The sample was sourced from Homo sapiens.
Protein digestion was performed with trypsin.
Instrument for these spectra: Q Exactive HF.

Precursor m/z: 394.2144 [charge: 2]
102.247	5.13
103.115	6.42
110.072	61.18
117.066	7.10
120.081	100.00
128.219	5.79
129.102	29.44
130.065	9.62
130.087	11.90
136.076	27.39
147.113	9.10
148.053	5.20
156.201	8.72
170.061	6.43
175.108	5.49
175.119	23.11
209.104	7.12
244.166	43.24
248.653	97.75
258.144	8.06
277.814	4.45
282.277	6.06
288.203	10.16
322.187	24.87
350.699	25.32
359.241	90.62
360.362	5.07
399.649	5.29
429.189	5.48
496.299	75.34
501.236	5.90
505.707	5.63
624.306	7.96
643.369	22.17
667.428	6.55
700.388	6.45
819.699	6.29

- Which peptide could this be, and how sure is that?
  SGFHALR
How sure: high
Close rivals: none close

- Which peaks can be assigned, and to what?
  Imm-H	110.072
a2	117.066
Imm-F	120.081
y1	175.119
int HA	209.104
y4^2	248.653
y2	288.203
y5^2	322.187
y6^2	350.699
y3	359.241
b4	429.189
y4	496.299
y5	643.369
y6	700.388

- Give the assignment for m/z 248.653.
  The peak at m/z 248.653 is y4^2: the last 4 residues (HALR), charge 2+.

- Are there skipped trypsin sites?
  No missed sites.